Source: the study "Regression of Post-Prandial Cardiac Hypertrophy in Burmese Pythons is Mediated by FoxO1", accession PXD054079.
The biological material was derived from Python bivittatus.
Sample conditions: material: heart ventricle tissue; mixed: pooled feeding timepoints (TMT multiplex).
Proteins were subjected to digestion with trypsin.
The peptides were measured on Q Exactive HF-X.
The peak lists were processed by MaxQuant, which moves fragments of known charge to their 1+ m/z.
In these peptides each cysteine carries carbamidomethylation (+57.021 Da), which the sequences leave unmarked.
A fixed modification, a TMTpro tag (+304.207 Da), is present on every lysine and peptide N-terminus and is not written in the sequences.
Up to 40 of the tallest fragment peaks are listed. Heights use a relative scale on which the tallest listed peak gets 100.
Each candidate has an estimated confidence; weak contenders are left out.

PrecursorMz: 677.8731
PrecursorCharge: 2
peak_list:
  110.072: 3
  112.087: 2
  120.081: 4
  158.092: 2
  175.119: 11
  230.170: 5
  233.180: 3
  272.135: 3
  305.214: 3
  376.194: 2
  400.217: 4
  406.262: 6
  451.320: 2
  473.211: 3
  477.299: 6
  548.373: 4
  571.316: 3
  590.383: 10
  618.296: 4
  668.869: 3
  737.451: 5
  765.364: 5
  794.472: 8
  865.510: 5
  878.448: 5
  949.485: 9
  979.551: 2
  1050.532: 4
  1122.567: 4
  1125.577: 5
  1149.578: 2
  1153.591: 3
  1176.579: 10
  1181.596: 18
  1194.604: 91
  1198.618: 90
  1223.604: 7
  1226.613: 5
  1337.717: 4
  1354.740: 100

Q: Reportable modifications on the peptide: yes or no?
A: Negative.

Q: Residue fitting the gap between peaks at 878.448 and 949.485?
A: Peak-to-peak difference 71.037; matches alanine (A), residue mass 71.037.

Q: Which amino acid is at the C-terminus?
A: R (arginine).

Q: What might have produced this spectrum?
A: TALFGANSNR
Assignment confidence: confident, 99%
Alternative assignments: none in contention

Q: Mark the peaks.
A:
112.087  immonium R-NH3
120.081  immonium F
158.092  y1-NH3
175.119  y1
272.135  y2-NH3
305.214  tag ion
376.194  y3
406.262  b1
473.211  y4-NH3
477.299  b2
590.383  b3
618.296  y6
668.869  precursor-H2O^2
737.451  b4
765.364  y7
794.472  b5
865.510  b6
878.448  y8
949.485  y9
979.551  b7
1354.740  precursor

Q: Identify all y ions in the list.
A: y1, y3, y6, y7, y8 and y9.